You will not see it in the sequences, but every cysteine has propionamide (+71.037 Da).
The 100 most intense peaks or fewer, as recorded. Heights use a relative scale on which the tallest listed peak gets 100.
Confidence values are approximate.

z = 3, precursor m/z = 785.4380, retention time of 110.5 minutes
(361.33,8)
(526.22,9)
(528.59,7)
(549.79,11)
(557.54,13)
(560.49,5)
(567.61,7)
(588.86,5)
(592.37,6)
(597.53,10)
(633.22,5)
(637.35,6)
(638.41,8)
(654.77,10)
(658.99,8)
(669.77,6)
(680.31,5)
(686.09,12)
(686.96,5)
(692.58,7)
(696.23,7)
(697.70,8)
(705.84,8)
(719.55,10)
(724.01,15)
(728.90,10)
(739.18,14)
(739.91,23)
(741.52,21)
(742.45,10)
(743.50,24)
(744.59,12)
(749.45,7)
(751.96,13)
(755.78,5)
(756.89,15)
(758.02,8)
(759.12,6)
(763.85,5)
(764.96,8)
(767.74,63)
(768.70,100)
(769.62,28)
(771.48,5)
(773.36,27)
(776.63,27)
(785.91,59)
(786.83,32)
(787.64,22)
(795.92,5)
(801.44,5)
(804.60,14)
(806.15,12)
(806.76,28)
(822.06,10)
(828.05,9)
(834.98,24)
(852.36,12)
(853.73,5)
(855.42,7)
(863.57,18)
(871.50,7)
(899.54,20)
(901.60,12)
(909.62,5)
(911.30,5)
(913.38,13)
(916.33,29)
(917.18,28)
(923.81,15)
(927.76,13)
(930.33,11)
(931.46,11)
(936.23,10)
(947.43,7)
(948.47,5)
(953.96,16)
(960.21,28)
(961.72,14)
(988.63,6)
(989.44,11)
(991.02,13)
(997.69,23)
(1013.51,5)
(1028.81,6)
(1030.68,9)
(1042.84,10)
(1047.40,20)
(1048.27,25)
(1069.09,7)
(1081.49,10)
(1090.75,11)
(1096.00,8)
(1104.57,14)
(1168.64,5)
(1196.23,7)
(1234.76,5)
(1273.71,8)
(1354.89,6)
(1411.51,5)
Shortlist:
* IAEVEKNAGVLLSGMVGEPVTIK (almost certain)
Modified residues: none | Elemental formula: C104H180N26O33S | Mass error: -0.2 ppm | Intensity explained: 17% | Cleavages seen: 9 of 22 | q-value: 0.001 | From protein: Uncharacterized protein (CPZ25_000625, A0A4P9C3F6) | Protein positions: 436-458 | Measured neutral mass: 2353.292 Da | Order not fixed by the main ion series: I1-A8, G9-S13, G14-M15, P19-V20
Assignments: b16(2+) (806.76), b21(2+) (1048.27), y7 (743.50), b17(2+) (834.98), b20(2+) (997.69), b18(2+) (899.54), b15(2+) (756.89), b22(2+) (1104.57), y5 (557.54), y7 iso1 (744.59), y10 (1030.68), y3 (361.33), b8 (855.42), y10-NH3 (1013.51)

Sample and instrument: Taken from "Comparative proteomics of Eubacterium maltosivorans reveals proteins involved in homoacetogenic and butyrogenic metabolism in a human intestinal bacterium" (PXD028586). The sample analysed here came from Eubacterium maltosivorans. Sample details: material: cells; time: late exponential phase. Enzymatic digestion was performed using trypsin. Spectra were recorded on LTQ Orbitrap using CID fragmentation. Fragment masses are of low resolution, good to about 0.5 m/z.